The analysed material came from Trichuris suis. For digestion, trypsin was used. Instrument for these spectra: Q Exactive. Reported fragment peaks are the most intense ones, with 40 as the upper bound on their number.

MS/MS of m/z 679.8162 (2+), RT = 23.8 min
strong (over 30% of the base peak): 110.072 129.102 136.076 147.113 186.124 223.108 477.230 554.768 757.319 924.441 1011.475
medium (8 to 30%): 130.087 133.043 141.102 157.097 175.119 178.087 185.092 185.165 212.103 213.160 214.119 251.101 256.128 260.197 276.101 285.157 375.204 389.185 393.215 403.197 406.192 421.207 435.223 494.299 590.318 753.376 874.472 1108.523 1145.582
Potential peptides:
#1 YSPSGNYIASGDK (99%)
Mods: none
Monoisotopic mass: 1357.6150 Da
Precursor error: +2.1 ppm
Intensity explained: 53%
Bonds covered: 8 of 12
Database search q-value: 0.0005
Protein: Actin-interacting protein 1 (M514_11619, A0A085NS88)
Protein positions: 66-78
Peak annotations:
- y1, 147.113
- y4, 406.192
- y5, 477.230
- y6, 590.318
- y7, 753.376
- y9, 924.441
- y10, 1011.475
- y11, 1108.523
- y11++, 554.768
- b2, 251.101
- y1-H2O, 129.102
- y1-NH3, 130.087
- a2, 223.108
- internal-SP-CO, 157.097
- internal-SP, 185.092
- internal-YIAS, 435.223
- imm(Y), 136.076